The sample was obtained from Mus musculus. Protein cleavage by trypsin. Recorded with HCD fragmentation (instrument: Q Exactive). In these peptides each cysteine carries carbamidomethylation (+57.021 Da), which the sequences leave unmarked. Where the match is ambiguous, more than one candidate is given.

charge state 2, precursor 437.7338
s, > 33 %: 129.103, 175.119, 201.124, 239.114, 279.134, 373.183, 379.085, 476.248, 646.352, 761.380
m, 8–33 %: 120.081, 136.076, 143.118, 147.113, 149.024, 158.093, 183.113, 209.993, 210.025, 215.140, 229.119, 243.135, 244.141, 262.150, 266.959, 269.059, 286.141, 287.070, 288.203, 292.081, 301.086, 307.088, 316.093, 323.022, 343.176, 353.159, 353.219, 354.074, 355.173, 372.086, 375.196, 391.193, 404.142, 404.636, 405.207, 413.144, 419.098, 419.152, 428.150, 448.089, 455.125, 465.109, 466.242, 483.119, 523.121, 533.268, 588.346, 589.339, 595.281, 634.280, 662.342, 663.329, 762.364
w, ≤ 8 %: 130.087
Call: LDGITAER
Probability: 50%
Runners-up: LDGLTAER (prob. 50%)
These differ only by I and L, which have the same mass.
Fragment ions, assuming the first: 158.09 y1-NH3; 175.12 y1; 201.12 a2; 229.12 b2; 286.14 b3; 375.20 y3; 476.25 y4; 589.34 y5; 646.35 y6; 761.38 y7